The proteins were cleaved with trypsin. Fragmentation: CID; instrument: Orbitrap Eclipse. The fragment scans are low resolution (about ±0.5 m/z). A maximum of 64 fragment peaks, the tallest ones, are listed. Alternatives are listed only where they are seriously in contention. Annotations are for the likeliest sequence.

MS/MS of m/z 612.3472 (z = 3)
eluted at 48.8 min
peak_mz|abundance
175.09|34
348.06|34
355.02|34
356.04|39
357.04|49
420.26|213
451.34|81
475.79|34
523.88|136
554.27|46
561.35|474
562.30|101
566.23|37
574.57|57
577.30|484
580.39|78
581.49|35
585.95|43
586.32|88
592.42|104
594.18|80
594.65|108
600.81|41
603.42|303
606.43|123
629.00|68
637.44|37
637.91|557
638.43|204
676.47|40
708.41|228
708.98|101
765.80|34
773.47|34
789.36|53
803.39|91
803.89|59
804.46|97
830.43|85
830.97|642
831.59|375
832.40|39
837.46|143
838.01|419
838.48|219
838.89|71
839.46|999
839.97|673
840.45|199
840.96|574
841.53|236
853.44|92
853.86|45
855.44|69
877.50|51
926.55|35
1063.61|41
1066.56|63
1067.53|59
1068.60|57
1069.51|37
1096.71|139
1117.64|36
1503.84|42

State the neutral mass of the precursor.
Subtract 1.00728 from the m/z and multiply the result by 3: 1834.020 Da.

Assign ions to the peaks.
175.09  y1
561.35  y5
676.47  y6
789.36  y7
926.55  y8
708.41  y10 2+
420.26  b1
523.88  b4 2+
580.39  b5 2+
637.91  b6 2+
773.47  b9 2+
830.97  b10 2+
629.00  b6-H2O 2+
606.43  p-H2O 3+
562.30  y5 isotope

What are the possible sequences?
1. (tmtpro)-DK(tmtpro)GHLDSLADR (99%)

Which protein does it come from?
Enoyl-[acyl-carrier-protein] reductase [NADH] (KY5_6749, A0A291QJR2), residues 67 to 77.